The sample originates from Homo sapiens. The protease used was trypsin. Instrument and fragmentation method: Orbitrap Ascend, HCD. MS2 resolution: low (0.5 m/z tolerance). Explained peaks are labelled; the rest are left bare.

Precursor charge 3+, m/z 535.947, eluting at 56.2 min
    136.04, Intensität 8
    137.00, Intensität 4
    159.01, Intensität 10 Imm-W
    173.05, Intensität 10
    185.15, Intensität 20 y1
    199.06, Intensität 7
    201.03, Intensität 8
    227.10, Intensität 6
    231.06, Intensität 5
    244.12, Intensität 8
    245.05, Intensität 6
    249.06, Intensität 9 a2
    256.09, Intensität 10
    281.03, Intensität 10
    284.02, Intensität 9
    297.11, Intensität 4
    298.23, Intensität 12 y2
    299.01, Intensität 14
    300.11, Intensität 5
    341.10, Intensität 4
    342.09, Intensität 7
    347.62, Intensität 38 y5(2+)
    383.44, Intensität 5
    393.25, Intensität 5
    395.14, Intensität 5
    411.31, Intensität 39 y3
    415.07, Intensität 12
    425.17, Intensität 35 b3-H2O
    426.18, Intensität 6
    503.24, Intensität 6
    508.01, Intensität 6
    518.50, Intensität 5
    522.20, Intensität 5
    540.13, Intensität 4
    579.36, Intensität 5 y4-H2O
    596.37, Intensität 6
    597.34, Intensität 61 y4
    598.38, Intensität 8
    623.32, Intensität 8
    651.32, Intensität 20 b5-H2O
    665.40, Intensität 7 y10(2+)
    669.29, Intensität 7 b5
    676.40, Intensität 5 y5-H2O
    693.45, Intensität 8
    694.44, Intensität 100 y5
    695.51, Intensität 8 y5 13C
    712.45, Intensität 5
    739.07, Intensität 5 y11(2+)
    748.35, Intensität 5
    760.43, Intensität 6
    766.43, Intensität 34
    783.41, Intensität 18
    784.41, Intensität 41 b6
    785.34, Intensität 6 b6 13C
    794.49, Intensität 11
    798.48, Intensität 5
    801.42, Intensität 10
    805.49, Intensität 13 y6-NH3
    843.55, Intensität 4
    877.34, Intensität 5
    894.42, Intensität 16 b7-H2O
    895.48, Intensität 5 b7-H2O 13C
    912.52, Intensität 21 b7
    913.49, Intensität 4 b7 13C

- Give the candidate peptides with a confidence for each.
  EFR(+10)PEDQPWLLR(+10) (high)

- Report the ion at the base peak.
  m/z 694.44: y5, the last 5 residues (PWLLR), charge 1+.